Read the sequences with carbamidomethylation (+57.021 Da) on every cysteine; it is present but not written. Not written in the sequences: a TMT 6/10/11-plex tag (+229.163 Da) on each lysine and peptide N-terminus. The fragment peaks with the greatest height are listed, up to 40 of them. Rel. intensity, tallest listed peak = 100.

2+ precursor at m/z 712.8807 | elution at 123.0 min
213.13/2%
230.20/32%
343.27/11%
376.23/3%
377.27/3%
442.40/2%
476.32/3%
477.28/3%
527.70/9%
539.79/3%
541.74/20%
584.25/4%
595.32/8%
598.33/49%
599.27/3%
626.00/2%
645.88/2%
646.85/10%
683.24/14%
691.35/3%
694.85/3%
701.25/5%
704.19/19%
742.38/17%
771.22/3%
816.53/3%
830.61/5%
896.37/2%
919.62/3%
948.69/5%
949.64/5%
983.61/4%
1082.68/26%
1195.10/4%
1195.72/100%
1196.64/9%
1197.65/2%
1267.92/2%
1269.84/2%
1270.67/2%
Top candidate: LHDFPGWLPN, probability 0.99
Cleavages seen: 5 of 9
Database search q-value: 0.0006
Protein match: Aminoacyl-histidine dipeptidase (PAPYR_4967, A0ABQ8UIW2)
Protein positions: 407-416
Protein's organism: Paratrimastix pyriformis
Observed mass: 1423.747 Da
Cleavage: one end was not made by the enzyme
Order not fixed by the main ion series: L1-D3, P5-G6, W7-L8
Fragment annotation: 213.13 -> y2-NH3 | 230.20 -> y2 | 343.27 -> y3 or b1 | 541.74 -> y9^2 or b7^2 | 595.32 -> b3 | 598.33 -> b8^2 | 646.85 -> b9^2 | 683.24 -> y6 | 704.19 -> parent-H2O^2 | 742.38 -> b4 | 830.61 -> y7 | 896.37 -> b6 | 1082.68 -> b7 or y9 | 1195.72 -> b8 | 1196.64 -> b8 isotope

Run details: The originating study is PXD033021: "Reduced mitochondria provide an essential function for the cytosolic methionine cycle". Sample: Paratrimastix pyriformis. Experimental condition: material: cells; tmt channels: differential centrifugation subcellular fractions (LOPIT). Proteins were cut into peptides with trypsin. Instrument: Orbitrap Fusion, CID. MS2 resolution: low (0.5 m/z tolerance).